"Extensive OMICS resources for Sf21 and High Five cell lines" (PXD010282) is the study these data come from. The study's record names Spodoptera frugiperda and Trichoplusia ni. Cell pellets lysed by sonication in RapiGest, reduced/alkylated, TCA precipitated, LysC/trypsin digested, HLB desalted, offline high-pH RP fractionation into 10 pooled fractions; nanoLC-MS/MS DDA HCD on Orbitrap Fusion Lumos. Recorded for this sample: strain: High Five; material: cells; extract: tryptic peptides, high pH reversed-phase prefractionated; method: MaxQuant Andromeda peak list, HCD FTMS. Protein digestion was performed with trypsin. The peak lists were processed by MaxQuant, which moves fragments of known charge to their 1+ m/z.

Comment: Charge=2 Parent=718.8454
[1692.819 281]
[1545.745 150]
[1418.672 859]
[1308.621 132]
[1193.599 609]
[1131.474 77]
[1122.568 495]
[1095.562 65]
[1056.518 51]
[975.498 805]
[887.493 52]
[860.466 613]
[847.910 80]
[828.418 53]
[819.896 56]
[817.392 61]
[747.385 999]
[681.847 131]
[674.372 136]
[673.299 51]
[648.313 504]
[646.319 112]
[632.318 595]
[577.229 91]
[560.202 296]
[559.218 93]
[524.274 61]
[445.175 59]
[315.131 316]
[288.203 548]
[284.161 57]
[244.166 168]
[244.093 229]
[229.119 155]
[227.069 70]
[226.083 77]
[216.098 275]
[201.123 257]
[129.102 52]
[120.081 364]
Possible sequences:
#1 QDAFDIVMNDIR - 99%
Monoisotopic mass: 1435.6766 Da
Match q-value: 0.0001
Taxon: Trichoplusia ni
Observed mass: 1435.676 Da
Order taken from the database: M8-D10, I11-R12
Fragment matches: immonium F at 120.081 | internal-DI-CO at 201.123 | a2 at 216.098 | b2-H2O at 226.083 | b2-NH3 at 227.069 | internal-DI at 229.119 | b2 at 244.093 | y2 at 288.203 | b3 at 315.131 | b4-NH3 at 445.175 | b5-H2O at 559.218 | b5-NH3 at 560.202 | b5 at 577.229 | y5 at 648.313 | y6 at 747.385 | y7 at 860.466 | y8 at 975.498 | y9 at 1122.568 | b10-H2O at 1131.474 | y10 at 1193.599 | y11 at 1308.621